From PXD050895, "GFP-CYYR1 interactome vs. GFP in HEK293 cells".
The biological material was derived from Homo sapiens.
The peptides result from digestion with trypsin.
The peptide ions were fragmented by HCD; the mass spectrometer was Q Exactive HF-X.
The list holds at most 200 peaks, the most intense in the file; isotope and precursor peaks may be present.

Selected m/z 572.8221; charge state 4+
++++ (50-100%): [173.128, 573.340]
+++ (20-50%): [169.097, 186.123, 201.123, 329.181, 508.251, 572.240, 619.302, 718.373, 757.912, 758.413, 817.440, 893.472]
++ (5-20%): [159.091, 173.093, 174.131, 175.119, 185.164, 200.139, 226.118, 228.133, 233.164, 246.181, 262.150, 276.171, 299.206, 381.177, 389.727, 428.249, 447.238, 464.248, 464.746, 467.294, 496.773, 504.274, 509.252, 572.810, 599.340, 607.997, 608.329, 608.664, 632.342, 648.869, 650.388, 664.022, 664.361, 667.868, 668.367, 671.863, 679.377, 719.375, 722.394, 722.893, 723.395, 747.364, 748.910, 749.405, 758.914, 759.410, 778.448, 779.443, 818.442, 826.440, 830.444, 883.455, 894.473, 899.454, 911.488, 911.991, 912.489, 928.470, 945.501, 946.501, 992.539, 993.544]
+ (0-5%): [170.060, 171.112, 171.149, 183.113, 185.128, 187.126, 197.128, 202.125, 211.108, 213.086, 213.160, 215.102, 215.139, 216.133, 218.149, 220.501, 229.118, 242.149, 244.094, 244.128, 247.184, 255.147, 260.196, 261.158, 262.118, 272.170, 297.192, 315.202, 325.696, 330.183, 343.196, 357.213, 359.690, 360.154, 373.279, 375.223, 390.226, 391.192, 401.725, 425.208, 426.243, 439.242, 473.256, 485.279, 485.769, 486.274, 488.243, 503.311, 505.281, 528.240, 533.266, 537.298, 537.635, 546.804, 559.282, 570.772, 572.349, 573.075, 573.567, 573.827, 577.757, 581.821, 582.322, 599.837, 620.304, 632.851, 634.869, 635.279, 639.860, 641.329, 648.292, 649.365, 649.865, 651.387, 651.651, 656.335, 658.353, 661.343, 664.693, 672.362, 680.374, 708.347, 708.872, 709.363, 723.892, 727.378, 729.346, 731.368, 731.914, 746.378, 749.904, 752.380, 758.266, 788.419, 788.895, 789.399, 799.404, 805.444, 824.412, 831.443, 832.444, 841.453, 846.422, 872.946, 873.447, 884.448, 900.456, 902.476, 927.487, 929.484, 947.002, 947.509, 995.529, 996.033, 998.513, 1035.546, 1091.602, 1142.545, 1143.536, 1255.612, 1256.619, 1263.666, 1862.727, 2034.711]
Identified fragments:
| m/z | ion |
|---|---|
| 171.112 | b2 |
| 226.118 | internal-ATA-H2O |
| 244.094 | internal-DGA |
| 244.128 | internal-ATA |
| 246.181 | y2 |
| 247.184 | y2 M+1 |
| 297.192 | internal-KPA |
| 299.206 | b3 |
| 325.696 | y5 2+ |
| 343.196 | internal-ATAV |
| 357.213 | y3-H2O |
| 360.154 | internal-PDF |
| 375.223 | y3 |
| 381.177 | internal-PAPD |
| 389.727 | y7 2+ |
| 390.226 | y7 2+ M+1 |
| 447.238 | y8 2+ |
| 467.294 | b5 |
| 496.773 | y9 2+ |
| 503.311 | y4 |
| 504.274 | b15 3+ |
| 528.240 | internal-PAPDF |
| 537.298 | y15 3+ |
| 537.635 | y15 3+ M+1 |
| 559.282 | internal-PDFKA |
| 581.821 | y11 2+ |
| 582.322 | y11 2+ M+1 |
| 599.340 | b12 2+ |
| 599.837 | b12 2+ M+1 |
| 607.997 | y17 3+ |
| 608.329 | y17 3+ M+1 |
| 608.664 | y17 3+ M+2 |
| 632.342 | y12 2+ |
| 639.860 | b13-H2O 2+ |
| 648.869 | b13 2+ |
| 649.365 | b13 2+ M+1 |
| 649.865 | b13 2+ M+2 |
| 650.388 | y5 |
| 651.387 | y5 M+1 |
| 656.335 | internal-PAPDFK |
| 664.022 | y19 3+ |
| 664.361 | y19 3+ M+1 |
| 664.693 | y19 3+ M+2 |
| 667.868 | y13 2+ |
| 668.367 | y13 2+ M+1 |
| 679.377 | b7 |
| 680.374 | b7 M+1 |
| 731.914 | y14 2+ |
| 778.448 | y7 |
| 805.444 | y15 2+ |
| 826.440 | b8 |
| 893.472 | y8 |
| 894.473 | y8 M+1 |
| 902.476 | y17-H2O 2+ |
| 911.488 | y17 2+ |
| 911.991 | y17 2+ M+1 |
| 912.489 | y17 2+ M+2 |
| 992.539 | y9 |
| 993.544 | y9 M+1 |
| 995.529 | y19 2+ |
| 996.033 | y19 2+ M+1 |
| 1091.602 | y10 |
| 1263.666 | y12 |
Shortlist:
#1 IGKPAPDFKATAVVDGAFKEVK 99%
PTMs: none
Elemental formula: C106H170N26O30
Explained intensity: 27%
Cleavages seen: 16 of 21
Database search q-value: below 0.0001
Organism: Homo sapiens
Observed mass: 2287.259 Da
Residues whose order the peaks leave open: I1-G2, P4-A5, P6-D7, G16-A17, V21-K22
Likely also present: SLQVVDLESR/2 at m/z 573.31, with y1 175.119, b2 201.123, y2 262.150, b3 329.181, y3 391.192, b4 428.249, y5 619.302, y6 718.373, y7 817.440, y8 945.501